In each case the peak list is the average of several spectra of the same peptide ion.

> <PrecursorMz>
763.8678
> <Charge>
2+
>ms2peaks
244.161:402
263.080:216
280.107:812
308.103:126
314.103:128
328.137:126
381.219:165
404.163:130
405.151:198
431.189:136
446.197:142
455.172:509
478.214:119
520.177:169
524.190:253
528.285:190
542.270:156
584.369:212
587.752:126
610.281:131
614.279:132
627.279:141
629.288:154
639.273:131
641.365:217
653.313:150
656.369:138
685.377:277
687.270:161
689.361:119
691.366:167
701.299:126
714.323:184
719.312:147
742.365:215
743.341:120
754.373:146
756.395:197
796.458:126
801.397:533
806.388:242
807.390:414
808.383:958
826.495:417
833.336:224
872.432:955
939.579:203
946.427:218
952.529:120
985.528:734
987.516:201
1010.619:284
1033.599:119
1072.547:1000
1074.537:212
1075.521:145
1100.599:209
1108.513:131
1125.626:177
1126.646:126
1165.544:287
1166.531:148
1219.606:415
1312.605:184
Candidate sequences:
* C(+57.02)FFSLAC(+57.02)LFHPK	secure
PTMs: carbamidomethylation on C1 and carbamidomethylation on C7; Formula: C72H103N17O16S2; Bonds covered: 8 of 11
What each peak is: y2+ 244.161; a2+ 280.107; b2+ 308.103; y3+ 381.219; b3+ 455.172; b4-H2O+ 524.190; y4+ 528.285; y5+ 641.365; y6+ 801.397; y7+ 872.432; y9+ 1072.547; y10+ 1219.606

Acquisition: The sample was taken from Zea mays. Tandem mass spectra were obtained by CID.